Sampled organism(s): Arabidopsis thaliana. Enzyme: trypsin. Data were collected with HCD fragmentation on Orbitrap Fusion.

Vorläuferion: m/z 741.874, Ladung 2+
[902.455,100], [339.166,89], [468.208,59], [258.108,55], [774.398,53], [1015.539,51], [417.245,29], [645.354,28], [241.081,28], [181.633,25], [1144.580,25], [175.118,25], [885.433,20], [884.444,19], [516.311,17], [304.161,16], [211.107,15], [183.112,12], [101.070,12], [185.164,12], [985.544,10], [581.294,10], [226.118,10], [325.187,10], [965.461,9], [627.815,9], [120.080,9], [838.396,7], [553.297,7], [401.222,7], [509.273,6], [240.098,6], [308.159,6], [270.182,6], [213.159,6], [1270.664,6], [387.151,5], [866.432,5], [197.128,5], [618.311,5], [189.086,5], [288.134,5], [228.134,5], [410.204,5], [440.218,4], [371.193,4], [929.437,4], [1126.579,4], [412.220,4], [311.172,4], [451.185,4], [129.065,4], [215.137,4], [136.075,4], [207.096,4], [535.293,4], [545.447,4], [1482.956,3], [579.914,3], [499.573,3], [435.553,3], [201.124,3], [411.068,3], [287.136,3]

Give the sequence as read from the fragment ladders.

Converting the precursor at m/z 741.874 (2+) to neutral mass gives 1481.733 Da.

Series: y; read from: C-terminus; start: water plus a proton (19.018):
y1 175.118: +156.100 = R
y2 304.161: +129.043 = E
y3 417.245: +113.084 = L/I
y4 516.311: +99.066 = V
y5 645.354: +129.043 = E
y6 774.398: +129.044 = E
y7 902.455: +128.057 = Q
y8 1015.539: +113.084 = L/I
y9 1144.580: +129.041 = E
From the last y ion to the intact peptide (MH+): 338.16 = an unresolved gap

b ladder from the N-terminus, baseline proton = 1.007:
b 211.107: +210.100 = an unresolved gap
b 339.166: +128.059 = Q
b 468.208: +129.042 = E
b 581.294: +113.086 = L/I
b 838.396: +257.102 = a gap that fits A + W, or E + Q (order open)

What the steps support is [210.100 Da]QELQEEVLER; they leave the rest open. L stands for leucine or isoleucine, which have the same mass.

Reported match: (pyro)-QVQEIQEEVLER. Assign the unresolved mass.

210.100 = (pyro)-QV (calculated 210.100)
Peptide mass: 1481.736 Da (calculated).

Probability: 99%
Marked peaks: imm. Q = 101.070, y(1) = 175.118, a(2) = 183.112, int. VL-CO = 185.164, b(2) = 211.107, int. VL = 213.159, int. VQ = 228.134, int. QE-H2O = 240.098, int. QE = 258.108, y(2)-NH3 = 287.136, y(2) = 304.161, a(3) = 311.172, b(3) = 339.166, int. QEI = 371.193, int. QEE = 387.151, y(3) = 417.245, b(4)-NH3 = 451.185, b(4) = 468.208, y(4) = 516.311, a(5) = 553.297, b(5) = 581.294, y(10)-H2O²⁺ = 627.815, y(5) = 645.354, y(6) = 774.398, b(7) = 838.396, y(7)-H2O = 884.444, y(7)-NH3 = 885.433, y(7) = 902.455, y(8) = 1015.539, y(9)-H2O = 1126.579, y(9) = 1144.580